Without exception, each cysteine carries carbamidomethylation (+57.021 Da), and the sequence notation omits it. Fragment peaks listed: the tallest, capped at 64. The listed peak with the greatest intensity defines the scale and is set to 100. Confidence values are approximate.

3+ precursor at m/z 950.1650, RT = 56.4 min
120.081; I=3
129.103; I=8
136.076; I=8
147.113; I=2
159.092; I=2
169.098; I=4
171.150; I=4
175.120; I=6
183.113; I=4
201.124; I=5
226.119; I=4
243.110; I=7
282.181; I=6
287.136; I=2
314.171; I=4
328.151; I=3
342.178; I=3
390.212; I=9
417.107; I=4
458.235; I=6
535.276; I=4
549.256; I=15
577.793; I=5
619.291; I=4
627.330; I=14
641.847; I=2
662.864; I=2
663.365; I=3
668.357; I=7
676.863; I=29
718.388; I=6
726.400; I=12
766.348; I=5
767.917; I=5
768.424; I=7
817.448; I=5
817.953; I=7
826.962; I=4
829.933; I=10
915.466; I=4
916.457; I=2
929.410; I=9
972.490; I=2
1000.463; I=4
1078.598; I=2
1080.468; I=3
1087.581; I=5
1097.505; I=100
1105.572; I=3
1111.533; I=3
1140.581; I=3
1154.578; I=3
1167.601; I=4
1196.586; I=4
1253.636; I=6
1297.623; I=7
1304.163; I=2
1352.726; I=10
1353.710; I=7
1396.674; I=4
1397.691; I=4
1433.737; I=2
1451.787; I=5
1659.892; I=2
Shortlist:
1) [Acetyl]-IAEAYLGGKVHSAVITVPAYFNDSQR - probable, 85%
Modifications: acetylation on the N-terminus
Formula: C129H198N34O39
Theoretical neutral mass: 2847.4555 Da
Share of listed intensity explained: 48%
Cleavages seen: 9 of 25
From protein: Heat shock-related 70 kDa protein 2 (HSPA2, P54652)
Protein positions: 131-156
Organism: Homo sapiens
Neutral mass: 2847.473 Da
Assigned peaks: immonium F = 120.081; immonium Y = 136.076; internal PA = 169.098; y1 = 175.120; internal TV-H2O = 183.113; internal TV = 201.124; y3 = 390.212; y9++ = 549.256; y5 = 619.291; y6 = 766.348; b15-NH3++ = 767.917; b15-NH3++ M+1 = 768.424; b16-H2O++ = 817.953; b16++ = 826.962; y7 = 929.410; y8 = 1000.463; y9-NH3 = 1080.468; y9 = 1097.505; y10 = 1196.586; y11 = 1297.623

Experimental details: The sample under study is from Homo sapiens. Fragmentation used: HCD.